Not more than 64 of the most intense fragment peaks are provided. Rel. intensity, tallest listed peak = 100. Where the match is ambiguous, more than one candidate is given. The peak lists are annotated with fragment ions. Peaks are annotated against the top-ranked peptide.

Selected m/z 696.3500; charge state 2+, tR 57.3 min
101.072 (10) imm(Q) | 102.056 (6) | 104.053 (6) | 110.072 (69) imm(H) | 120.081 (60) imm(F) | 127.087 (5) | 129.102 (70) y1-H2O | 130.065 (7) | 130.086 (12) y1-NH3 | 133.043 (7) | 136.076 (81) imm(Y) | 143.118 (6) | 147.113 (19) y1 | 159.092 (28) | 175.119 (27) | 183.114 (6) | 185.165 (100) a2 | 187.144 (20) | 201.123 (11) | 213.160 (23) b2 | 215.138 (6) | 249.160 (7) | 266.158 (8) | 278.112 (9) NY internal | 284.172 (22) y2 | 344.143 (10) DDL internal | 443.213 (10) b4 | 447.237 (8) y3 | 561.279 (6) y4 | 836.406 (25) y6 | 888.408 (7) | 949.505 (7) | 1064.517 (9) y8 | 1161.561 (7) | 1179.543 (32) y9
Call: LVDDLFQNYHK [near certain, 99%]
PTMs: none; Theoretical neutral mass: 1390.6881 Da; Bond coverage: 8 of 10; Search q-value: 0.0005; Protein match: Neurotransmitter-gated ion-channel ligand-binding domain-containing protein (DPMN_084152, A0A9D3YCL8); Protein positions: 26-36

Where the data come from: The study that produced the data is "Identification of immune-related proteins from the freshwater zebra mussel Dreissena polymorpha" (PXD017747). The sample was taken from Dreissena polymorpha. Enzymatic digestion was performed using trypsin. Source instrument: Q Exactive HF.